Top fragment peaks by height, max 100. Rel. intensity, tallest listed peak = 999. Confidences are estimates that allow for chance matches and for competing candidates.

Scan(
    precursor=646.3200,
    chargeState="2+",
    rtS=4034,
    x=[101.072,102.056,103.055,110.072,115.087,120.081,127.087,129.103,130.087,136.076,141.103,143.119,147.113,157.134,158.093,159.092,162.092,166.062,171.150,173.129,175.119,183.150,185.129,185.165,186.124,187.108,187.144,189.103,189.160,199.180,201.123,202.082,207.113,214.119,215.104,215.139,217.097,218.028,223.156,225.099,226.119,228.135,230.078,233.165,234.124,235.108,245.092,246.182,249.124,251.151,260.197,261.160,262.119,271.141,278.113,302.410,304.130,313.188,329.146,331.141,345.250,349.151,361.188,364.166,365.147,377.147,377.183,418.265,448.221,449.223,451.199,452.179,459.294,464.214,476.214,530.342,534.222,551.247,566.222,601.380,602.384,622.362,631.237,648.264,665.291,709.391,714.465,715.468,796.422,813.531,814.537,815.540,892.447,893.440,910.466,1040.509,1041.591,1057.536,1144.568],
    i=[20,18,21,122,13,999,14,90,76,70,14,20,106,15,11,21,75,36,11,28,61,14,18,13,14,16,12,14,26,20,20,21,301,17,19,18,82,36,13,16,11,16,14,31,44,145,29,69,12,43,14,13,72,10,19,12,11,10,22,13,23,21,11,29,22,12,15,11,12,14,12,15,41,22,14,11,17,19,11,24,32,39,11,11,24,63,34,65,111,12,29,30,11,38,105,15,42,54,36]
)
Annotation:
147.113: y1
246.182: y2
345.250: y3
459.294: y4
622.362: y5
709.391: y6
796.422: y7
910.466: y8
1057.536: y9
1144.568: y10
235.108: b2
129.103: y1-H2O
130.087: y1-NH3
892.447: y8-H2O
893.440: y8-NH3
1040.509: y9-NH3
217.097: b2-H2O
364.166: b3-H2O
566.222: b5-NH3
207.113: a2
186.124: NV-CO internal
202.082: NS internal
214.119: NV internal
234.124: FN-CO internal
262.119: FN internal
278.113: YN internal
313.188: NVV internal
331.141: SFN-H2O internal
349.151: SFN internal
365.147: SYN internal
377.183: YNV internal
452.179: NSSY internal
464.214: SYNV internal
120.081: F immonium
136.076: Y immonium
Peptide call: FSFNSSYNVVK
Confidence: 99%
Formula: C60H86N14O18 | Matched intensity: 66% | Protein: Swi5-dependent recombination DNA repair protein 1 homolog (SFR1, Q86XK3) | Location: 60-70 | Protein's organism: Homo sapiens | Order taken from the database: none

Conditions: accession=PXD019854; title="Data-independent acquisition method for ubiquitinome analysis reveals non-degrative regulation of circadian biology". Derived from Homo sapiens. Sample conditions: strain: U2OS; material: cells; treatment: MG132 (proteasome inhibitor); dose: 10 µM; time: 4 h; medium: DMEM with 10% fetal bovine serum; extract: diGly (K-ε-GG) antibody enrichment; fraction: pool P1. The digest was prepared with trypsin. Spectra from Q Exactive, fragmentation method HCD.